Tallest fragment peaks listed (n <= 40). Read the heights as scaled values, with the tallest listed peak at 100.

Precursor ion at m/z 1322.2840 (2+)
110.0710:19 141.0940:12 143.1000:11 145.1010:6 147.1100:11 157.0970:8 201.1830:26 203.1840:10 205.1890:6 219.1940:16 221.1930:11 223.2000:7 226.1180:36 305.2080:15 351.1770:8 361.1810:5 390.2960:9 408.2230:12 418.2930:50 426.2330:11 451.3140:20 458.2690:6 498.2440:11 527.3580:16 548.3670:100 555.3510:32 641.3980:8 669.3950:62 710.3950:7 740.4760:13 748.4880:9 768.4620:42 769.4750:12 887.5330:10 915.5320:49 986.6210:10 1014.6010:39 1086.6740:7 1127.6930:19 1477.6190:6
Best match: (itraq8)-LHNVFVIGNGTTPQISLPK(itraq8)
Assignment confidence: 99%
PTMs: an iTRAQ 8-plex tag on the N-terminus and an iTRAQ 8-plex tag on K19 | Calculated monoisotopic mass: 2642.5369 Da | Explained intensity: 75% | Cleavages seen: 11 of 18 | From protein: 40S ribosomal protein S4 (PHATRDRAFT_17324, B7FNY3) | Protein positions: 222-240 | Precursor neutral mass: 2642.553 Da | Residues whose order the peaks leave open: G8-T12, P13-I15, S16-L17
Assigned peaks:
- y1, 451.3140
- y2, 548.3670
- y4, 748.4880
- y7, 1086.6740
- b1, 418.2930
- b2, 555.3510
- b3, 669.3950
- b4, 768.4620
- b5, 915.5320
- b6, 1014.6010
- b7, 1127.6930
- a1, 390.2960
- a2, 527.3580
- a3, 641.3980
- a5, 887.5330
- PQ internal, 226.1180
- HNV internal, 351.1770
- PQIS internal, 426.2330
- HNVF internal, 498.2440
- imm H, 110.0710
- cleaved tag, 305.2080

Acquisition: This sample is of Phaeodactylum tricornutum origin. Recorded for this sample: material: cells. Enzymatic digestion was performed using trypsin. Mass spectrometer used: LTQ Orbitrap Velos.